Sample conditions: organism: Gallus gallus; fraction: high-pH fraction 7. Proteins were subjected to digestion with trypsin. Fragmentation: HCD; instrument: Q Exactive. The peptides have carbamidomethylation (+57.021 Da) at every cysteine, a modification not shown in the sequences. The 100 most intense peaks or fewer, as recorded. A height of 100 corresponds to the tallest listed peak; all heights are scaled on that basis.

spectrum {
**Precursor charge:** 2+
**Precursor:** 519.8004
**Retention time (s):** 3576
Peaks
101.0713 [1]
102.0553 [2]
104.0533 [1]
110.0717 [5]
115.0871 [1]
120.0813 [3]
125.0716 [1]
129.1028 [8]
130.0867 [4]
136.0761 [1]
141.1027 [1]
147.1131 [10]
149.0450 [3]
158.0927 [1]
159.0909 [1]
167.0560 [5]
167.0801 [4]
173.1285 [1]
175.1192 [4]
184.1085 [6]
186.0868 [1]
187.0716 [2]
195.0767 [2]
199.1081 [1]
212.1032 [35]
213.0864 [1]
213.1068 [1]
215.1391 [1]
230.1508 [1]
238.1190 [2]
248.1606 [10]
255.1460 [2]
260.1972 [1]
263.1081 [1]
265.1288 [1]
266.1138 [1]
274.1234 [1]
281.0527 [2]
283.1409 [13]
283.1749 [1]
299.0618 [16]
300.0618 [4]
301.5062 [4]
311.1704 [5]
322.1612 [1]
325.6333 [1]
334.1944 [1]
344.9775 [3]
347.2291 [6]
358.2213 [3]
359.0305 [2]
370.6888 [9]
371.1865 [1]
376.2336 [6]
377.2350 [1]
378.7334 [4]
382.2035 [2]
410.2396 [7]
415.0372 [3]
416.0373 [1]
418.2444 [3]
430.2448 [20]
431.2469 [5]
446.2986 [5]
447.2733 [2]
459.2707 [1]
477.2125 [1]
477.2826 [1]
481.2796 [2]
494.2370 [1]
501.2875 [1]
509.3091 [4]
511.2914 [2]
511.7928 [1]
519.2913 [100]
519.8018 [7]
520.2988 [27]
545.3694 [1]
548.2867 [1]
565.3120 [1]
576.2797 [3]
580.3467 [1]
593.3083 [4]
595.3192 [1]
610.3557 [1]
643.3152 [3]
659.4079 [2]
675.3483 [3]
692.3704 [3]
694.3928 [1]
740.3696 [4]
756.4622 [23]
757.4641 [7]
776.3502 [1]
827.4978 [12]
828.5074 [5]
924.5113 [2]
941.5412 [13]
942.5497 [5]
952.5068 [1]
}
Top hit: PNAPNVVVTK
Probability correct: 0.99
Molecular formula: C46H79N13O14
Monoisotopic mass: 1037.5869 Da
Error: -0.7 ppm
Observed mass: 1037.586 Da
Peak assignments:
m/z 129.1028: y1-H2O
m/z 130.0867: y1-NH3
m/z 147.1131: y1
m/z 158.0927: int(NA-CO)
m/z 184.1085: a2
m/z 186.0868: int(NA)
m/z 195.0767: b2-NH3
m/z 212.1032: b2
m/z 213.1068: b2 isotope
m/z 230.1508: y2-H2O
m/z 248.1606: y2
m/z 255.1460: a3
m/z 265.1288: b3-H2O
m/z 266.1138: b3-NH3
m/z 283.1409: b3
m/z 311.1704: int(PNV)
m/z 347.2291: y3
m/z 378.7334: y7 2+
m/z 410.2396: int(PNVV)
m/z 446.2986: y4
m/z 477.2125: b5-NH3
m/z 494.2370: b5
m/z 509.3091: int(PNVVV)
m/z 511.2914: prec-NH3 2+
m/z 511.7928: prec-NH3 2+ isotope
m/z 519.8018: prec 2+
m/z 545.3694: y5
m/z 565.3120: a6
m/z 576.2797: b6-NH3
m/z 593.3083: b6
m/z 610.3557: int(PNVVVT)
m/z 659.4079: y6
m/z 675.3483: b7-NH3
m/z 692.3704: b7
m/z 756.4622: y7
m/z 757.4641: y7 isotope
m/z 827.4978: y8
m/z 828.5074: y8 isotope
m/z 924.5113: y9-NH3
m/z 941.5412: y9
m/z 942.5497: y9 isotope